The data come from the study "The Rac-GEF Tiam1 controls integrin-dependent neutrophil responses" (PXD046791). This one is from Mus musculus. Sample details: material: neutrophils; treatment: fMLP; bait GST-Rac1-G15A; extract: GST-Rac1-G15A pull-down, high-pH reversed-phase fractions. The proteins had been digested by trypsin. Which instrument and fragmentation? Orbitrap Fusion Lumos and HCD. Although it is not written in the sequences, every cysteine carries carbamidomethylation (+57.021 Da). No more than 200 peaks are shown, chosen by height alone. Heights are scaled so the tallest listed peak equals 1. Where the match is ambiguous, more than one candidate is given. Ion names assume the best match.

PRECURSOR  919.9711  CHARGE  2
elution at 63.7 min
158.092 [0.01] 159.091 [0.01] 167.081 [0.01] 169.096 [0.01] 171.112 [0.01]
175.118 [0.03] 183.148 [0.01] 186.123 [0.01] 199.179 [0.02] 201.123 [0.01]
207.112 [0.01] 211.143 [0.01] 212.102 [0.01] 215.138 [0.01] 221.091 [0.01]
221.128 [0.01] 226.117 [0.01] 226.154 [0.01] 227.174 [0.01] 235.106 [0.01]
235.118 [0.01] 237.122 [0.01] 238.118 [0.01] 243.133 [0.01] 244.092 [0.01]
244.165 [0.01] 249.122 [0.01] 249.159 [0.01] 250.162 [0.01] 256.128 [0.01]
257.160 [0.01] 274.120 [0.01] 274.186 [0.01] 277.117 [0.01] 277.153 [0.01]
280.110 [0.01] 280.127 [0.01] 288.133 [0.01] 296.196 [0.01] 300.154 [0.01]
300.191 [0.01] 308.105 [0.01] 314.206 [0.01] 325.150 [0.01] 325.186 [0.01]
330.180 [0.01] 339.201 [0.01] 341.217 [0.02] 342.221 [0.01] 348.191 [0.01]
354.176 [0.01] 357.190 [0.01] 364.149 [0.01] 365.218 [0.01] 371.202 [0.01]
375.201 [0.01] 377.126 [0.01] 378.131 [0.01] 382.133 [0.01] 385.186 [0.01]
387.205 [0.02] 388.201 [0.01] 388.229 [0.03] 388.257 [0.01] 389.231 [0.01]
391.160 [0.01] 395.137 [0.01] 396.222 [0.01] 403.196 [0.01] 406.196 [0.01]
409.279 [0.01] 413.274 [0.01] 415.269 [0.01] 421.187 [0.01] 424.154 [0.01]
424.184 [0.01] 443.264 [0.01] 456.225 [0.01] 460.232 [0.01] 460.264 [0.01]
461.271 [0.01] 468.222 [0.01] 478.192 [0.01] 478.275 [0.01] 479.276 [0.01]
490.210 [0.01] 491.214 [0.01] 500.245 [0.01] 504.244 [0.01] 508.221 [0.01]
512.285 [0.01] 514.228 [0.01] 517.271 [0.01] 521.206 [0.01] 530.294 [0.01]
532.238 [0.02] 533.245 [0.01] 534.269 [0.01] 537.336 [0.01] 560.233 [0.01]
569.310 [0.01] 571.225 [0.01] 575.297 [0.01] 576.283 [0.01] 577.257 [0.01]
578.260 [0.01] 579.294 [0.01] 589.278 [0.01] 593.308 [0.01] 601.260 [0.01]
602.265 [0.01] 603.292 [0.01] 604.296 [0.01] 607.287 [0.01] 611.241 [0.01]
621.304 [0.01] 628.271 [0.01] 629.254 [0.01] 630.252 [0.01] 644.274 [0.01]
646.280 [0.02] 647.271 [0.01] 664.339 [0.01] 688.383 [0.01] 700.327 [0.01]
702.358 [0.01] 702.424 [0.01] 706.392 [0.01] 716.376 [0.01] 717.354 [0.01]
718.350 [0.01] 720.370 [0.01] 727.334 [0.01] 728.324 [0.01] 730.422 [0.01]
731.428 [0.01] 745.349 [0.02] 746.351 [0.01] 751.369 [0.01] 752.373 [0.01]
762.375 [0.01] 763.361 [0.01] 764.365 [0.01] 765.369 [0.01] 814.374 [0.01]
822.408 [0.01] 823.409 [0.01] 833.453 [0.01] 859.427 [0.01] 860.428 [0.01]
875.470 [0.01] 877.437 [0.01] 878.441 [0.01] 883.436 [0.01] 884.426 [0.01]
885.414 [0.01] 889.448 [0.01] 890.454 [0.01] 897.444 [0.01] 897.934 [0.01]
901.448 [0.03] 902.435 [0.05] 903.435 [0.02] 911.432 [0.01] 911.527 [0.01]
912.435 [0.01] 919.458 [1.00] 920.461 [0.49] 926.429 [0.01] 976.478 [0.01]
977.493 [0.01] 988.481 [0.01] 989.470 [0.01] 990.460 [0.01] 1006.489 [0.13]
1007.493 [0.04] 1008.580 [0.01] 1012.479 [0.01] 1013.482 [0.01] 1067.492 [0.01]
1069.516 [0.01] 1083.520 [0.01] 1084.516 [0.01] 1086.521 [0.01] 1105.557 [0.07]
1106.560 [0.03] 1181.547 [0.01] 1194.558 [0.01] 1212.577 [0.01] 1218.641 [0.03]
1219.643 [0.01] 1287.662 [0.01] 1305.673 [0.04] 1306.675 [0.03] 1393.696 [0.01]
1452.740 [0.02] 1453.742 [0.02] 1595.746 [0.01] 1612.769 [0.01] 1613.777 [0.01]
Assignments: 175.118 y1, 274.186 y2, 388.229 y3, 517.271 y4, 664.339 y5, 751.369 y6, 822.408 y7, 460.232 y8^2, 1006.489 y9, 1105.557 y10, 1218.641 y11, 1305.673 y12, 1452.740 y13, 1612.769 y14, 227.174 b2, 387.205 b3, 534.269 b4, 621.304 b5, 833.453 b7, 158.092 y1-NH3, 257.160 y2-NH3, 371.202 y3-NH3, 500.245 y4-NH3, 901.448 y8-H2O, 902.435 y8-NH3, 988.481 y9-H2O, 989.470 y9-NH3, 1287.662 y12-H2O, 1595.746 y14-NH3, 603.292 b5-H2O, 716.376 b6-H2O, 199.179 a2, 593.308 a5, 169.096 internal PA, 201.123 internal SL, 207.112 internal FS-CO, 235.106 internal FS, 238.118 internal SPA-H2O, 244.092 internal EN, 249.122 internal FE-CO, 256.128 internal SPA, 274.120 internal IC, 277.117 internal FE, 280.110 internal CF-CO, 300.191 internal SLV, 308.105 internal CF, 330.180 internal FSL-H2O, 348.191 internal FSL, 364.149 internal SFE, 377.126 internal CFS-H2O, 391.160 internal FEN, 395.137 internal CFS, 403.196 internal PASF, 421.187 internal ICF, 478.192 internal SFEN, 508.221 internal ICFS, 532.238 internal PASFE, 646.280 internal PASFEN, 378.131 internal CFS-H2O 13C, 389.231 y3 13C, 533.245 internal PASFE 13C, 604.296 b5-H2O 13C, 752.373 y6 13C, 823.409 y7 13C, 903.435 y8-NH3 13C, 1007.493 y9 13C, 1106.560 y10 13C, 1219.643 y11 13C, 1306.675 y12 13C, 1453.742 y13 13C, 1613.777 y14 13C
Candidate: LICFSLVSPASFENVR, 0.99
Formula: C83H131N21O24S; Mass error: -6.5 ppm; Intensity explained: 33%; Bond coverage: 14 of 15; Termini: one end was not made by the enzyme